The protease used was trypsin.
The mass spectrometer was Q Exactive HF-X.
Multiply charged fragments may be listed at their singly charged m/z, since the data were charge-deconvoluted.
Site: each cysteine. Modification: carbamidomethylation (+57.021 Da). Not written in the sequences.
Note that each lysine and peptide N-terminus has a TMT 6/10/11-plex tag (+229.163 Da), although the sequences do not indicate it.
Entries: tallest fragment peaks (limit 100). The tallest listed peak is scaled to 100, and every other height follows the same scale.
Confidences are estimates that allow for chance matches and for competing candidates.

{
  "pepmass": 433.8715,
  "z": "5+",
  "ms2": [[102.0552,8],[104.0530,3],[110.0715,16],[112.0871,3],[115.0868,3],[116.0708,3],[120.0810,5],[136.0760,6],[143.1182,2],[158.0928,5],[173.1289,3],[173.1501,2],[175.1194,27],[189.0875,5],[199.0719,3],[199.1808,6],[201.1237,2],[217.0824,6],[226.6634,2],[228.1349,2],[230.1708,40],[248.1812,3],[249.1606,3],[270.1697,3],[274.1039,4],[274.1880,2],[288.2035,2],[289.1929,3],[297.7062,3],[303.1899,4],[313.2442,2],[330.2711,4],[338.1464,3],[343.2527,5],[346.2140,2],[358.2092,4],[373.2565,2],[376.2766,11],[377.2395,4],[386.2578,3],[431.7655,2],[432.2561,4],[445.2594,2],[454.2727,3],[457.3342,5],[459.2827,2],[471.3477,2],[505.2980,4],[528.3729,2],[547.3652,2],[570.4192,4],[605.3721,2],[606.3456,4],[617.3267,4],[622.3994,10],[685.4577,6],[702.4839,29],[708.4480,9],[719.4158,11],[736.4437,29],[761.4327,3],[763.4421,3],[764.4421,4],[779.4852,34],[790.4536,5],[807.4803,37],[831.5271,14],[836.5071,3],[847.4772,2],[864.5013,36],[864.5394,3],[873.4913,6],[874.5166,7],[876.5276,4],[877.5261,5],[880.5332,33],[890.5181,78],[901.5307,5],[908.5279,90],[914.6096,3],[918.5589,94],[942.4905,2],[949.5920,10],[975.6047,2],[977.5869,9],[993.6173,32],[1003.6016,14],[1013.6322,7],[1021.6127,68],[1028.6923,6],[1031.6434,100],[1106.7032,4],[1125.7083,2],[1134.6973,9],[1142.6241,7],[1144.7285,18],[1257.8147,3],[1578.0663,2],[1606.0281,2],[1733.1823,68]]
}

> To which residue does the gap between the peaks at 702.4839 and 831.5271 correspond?
Taking the difference yields 129.0432, in agreement with glutamate (E), residue mass 129.0426.

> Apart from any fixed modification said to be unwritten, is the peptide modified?
No modification to report.

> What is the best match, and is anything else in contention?
RVHNATLILSEGLKR
Estimated confidence: 99%

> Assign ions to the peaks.
175.1194 -> y1, 702.4839 -> y4, 831.5271 -> y5, 918.5589 -> y6, 1031.6434 -> y7, 1144.7285 -> y8, 1257.8147 -> y9, 622.3994 -> b3, 736.4437 -> b4, 807.4803 -> b5, 908.5279 -> b6, 1021.6127 -> b7, 1134.6973 -> b8, 158.0928 -> y1-17, 685.4577 -> y4-17, 901.5307 -> y6-17, 1013.6322 -> y7-18, 605.3721 -> b3-17, 303.1899 -> b3-17^2+, 719.4158 -> b4-17, 790.4536 -> b5-17, 1003.6016 -> b7-18, 708.4480 -> a4, 779.4852 -> a5, 880.5332 -> a6, 993.6173 -> a7, 1106.7032 -> a8, 173.1289 -> int. LS-28, 189.0875 -> int. SE-28, 199.0719 -> int. SE-18, 201.1237 -> int. LS, 217.0824 -> int. SE, 274.1039 -> int. SEG, 471.3477 -> int. LK, 528.3729 -> int. GLK, 102.0552 -> imm(E), 110.0715 -> imm(H), 112.0871 -> imm(R-17), 230.1708 -> cleaved tag

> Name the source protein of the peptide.
Glycine dehydrogenase (decarboxylating), mitochondrial (GLDC, P23378), residues 410 to 424.

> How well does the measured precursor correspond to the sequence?
With a calculated m/z of 433.8715, the error comes to +0.1 ppm.

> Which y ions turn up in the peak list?
y1, y4, y5, y6, y7, y8 and y9.